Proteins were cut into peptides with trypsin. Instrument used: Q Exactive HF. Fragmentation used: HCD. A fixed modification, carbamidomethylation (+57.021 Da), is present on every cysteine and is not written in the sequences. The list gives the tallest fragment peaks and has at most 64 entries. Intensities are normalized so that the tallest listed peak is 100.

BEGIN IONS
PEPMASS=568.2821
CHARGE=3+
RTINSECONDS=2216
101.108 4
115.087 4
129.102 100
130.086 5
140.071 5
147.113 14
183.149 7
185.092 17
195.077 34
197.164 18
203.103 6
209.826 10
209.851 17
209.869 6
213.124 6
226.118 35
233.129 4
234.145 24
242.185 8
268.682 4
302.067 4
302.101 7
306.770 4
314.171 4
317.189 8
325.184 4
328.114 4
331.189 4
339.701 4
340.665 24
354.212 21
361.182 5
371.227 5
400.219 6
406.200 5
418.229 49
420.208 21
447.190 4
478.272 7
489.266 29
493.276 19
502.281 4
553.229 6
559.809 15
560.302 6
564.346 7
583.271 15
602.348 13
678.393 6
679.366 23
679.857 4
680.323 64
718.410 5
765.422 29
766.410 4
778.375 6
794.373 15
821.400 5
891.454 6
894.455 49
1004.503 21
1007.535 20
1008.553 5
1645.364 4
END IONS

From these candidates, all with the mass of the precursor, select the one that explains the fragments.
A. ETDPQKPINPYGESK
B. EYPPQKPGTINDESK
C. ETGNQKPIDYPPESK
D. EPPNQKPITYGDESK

Choice A (ETDPQKPINPYGESK). Matched b and y ions: 9 for A, 2 for B, 2 for C and 2 for D.

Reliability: almost certain
Annotated peaks:
* 101.108 = imm. K
* 129.102 = y1-H2O
* 130.086 = y1-NH3
* 147.113 = y1
* 203.103 = a2
* 234.145 = y2
* 328.114 = b3-H2O
* 340.665 = y6 2+
* 354.212 = internal PQK
* 420.208 = y4
* 447.190 = internal PYGE
* 553.229 = b5-H2O
* 564.346 = internal PQKPI
* 583.271 = y5
* 678.393 = internal PQKPIN
* 679.366 = y12 2+
* 680.323 = y6
* 778.375 = b7-H2O
* 794.373 = y7
* 891.454 = b8-H2O
* 1004.503 = y9
Probably mixed in: KIEYIAPSSK (2+, m/z 568.32): b2 242.185, b3 371.227, y4 418.229, y5 489.266, y6 602.348, b6 718.410, y8 894.455, y9 1007.535